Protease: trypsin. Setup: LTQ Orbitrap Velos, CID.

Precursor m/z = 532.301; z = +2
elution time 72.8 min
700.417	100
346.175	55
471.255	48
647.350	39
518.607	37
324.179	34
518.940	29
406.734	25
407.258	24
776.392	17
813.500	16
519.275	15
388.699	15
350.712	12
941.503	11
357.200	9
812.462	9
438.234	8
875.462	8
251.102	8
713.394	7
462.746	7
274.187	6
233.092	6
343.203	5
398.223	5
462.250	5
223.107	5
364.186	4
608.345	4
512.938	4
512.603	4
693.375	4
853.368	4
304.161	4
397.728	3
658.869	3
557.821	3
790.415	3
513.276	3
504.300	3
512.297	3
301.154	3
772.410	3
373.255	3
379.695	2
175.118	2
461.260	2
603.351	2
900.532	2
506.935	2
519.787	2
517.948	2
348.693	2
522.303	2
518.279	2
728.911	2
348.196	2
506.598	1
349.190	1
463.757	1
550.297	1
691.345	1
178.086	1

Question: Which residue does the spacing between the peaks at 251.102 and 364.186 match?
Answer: Delta = 113.084; match: leucine or isoleucine (L/I) (residue mass 113.084).

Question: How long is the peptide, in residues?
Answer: Number of residues: 9.

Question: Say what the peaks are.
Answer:
ion	m/z
y1 +R	175.12
y2 +V	274.19
y3 +V	373.26
y4 +M	504.30
y6 +PV	700.42
y6^2	350.71
y7 +L	813.50
y7^2	407.26
y8 +S	900.53
b2 +YS	251.10
b3 +L	364.19
b6 +PVM	691.35
b7 +V	790.42
b2-H2O	233.09
b3-H2O	346.18
b7-H2O	772.41
a2	223.11

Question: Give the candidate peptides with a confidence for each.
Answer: YSLPVMVVR
Match confidence: very strong

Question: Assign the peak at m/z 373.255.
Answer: The peak at m/z 373.255 is the ion y3, which here means the last 3 residues (VVR), charge 1+.

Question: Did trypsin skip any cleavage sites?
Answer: Zero.

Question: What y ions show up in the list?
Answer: y1, y2, y3, y4, y6, y7 and y8.

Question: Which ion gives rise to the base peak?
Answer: You are looking at y6 at m/z 700.417, which corresponds to the last 6 residues (PVMVVR), charge 1+.